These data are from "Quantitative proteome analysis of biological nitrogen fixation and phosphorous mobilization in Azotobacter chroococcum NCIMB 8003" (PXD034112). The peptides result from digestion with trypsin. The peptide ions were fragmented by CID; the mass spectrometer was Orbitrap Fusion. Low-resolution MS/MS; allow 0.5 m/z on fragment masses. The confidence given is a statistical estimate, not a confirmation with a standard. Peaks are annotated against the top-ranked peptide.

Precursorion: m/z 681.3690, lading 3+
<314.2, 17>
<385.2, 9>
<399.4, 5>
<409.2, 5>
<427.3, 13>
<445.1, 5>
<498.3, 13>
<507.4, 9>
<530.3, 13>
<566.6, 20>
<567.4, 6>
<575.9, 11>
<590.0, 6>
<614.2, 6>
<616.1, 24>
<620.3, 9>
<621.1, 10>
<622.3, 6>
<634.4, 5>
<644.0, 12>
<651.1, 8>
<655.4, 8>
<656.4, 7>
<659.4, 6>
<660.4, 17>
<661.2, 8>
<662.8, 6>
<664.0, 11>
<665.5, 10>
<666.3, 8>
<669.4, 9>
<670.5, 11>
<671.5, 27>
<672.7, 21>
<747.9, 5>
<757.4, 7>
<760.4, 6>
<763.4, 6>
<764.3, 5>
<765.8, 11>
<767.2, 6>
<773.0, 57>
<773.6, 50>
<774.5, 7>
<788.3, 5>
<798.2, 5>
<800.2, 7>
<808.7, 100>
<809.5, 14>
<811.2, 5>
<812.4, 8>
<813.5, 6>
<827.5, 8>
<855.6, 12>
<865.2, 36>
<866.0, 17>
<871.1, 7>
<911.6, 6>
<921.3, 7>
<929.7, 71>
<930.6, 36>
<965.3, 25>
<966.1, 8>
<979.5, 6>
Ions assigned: y5 = 530.3, y6 +E = 659.4, y7 +T = 760.4, y10++ +NEK = 566.6, y11++ +V = 616.1, y13++ +WQ = 773.0, y14++ +A = 808.7, y15++ +I = 865.2, y16++ +E = 929.7, y16+++ = 620.3, y17++ +A = 965.3, y17+++ = 644.0, b3 +IAE = 314.2, b4 +I = 427.3, b5 +A = 498.3, b7 +WQ = 812.4, b8 +V = 911.6, b4-H2O = 409.2, b6-H2O = 666.3
Best hit: IAEIAWQVNEKTENIGAR
Confidence: 50%
Runners-up: LAEIAWQVNEKTENIGAR (50%)
I/L variants: identical fragment masses.